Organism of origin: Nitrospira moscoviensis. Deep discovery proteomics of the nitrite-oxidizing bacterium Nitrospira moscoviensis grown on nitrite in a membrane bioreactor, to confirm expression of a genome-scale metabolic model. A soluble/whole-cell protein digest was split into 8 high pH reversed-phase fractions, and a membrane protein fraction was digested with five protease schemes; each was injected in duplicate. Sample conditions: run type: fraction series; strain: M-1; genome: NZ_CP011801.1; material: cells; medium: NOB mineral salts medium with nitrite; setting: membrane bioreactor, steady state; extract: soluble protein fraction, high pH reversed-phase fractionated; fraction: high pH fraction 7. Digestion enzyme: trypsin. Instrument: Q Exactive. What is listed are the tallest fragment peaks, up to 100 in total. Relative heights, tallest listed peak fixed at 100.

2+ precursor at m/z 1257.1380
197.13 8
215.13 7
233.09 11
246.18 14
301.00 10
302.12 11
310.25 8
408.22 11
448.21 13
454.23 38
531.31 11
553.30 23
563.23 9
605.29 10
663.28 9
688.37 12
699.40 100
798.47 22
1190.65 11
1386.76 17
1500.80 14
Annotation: 246.18 (y2), 531.31 (y5), 699.40 (y7), 798.47 (y8), 1386.76 (y13), 1500.80 (y14), 233.09 (b2), 302.12 (b3-H2O), 563.23 (b5-H2O), 663.28 (b6-NH3), 197.13 (internal PV), 448.21 (internal SFNV), 454.23 (internal PAGID), 553.30 (internal PAGIDV), 688.37 (internal PVTYQV)
Sequences that fit:
1) TMSFNVGYINPVTYQVPAGIDVK, probability 0.90
Formula: C115H177N27O34S | Share of listed intensity explained: 84% | Backbone bonds with an ion: 7 of 22 | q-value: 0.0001 | From protein: Large ribosomal subunit protein uL6 (rplF, A0A0K2G9V7) | Residues: 102-124